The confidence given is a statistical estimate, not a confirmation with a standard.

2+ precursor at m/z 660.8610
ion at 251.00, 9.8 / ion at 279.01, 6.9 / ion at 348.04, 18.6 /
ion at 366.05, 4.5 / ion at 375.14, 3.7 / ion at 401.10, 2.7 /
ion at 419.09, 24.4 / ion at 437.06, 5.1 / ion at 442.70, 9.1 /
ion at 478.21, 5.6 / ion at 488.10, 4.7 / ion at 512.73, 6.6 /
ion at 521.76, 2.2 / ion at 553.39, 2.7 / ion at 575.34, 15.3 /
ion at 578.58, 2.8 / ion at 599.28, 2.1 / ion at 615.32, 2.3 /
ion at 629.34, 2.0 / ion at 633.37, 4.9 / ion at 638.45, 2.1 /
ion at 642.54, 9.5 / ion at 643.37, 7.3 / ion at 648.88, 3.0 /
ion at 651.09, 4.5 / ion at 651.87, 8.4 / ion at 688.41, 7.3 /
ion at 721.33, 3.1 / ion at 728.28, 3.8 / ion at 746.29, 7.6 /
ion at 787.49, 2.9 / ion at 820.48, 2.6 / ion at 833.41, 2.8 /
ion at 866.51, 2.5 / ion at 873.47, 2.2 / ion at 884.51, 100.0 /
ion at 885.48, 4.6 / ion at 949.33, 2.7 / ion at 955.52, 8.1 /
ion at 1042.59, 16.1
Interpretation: DYSAPVISLTVR, 0.99
Monoisotopic mass: 1319.7085 Da; Mass error: -0.8 ppm; Explained intensity: 82%; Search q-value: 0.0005; Order not fixed by the main ion series: D1-Y2, T10-R12
Explained peaks: 251.00 a2; 279.01 b2; 348.04 b3-H2O; 366.05 b3; 375.14 y3; 419.09 b4-H2O; 437.06 b4; 442.70 y8^2; 478.21 y9^2; 521.76 y10^2; 575.34 y5; 615.32 b6-H2O; 633.37 b6; 651.87 p-H2O^2; 688.41 y6; 728.28 b7-H2O; 746.29 b7; 787.49 y7; 833.41 b8; 866.51 y8-H2O; 884.51 y8; 885.48 y8 13C; 955.52 y9; 1042.59 y10

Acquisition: Proteins were digested with trypsin. Acquired on LTQ Orbitrap Velos with CID. MS2 resolution: low (0.5 m/z tolerance).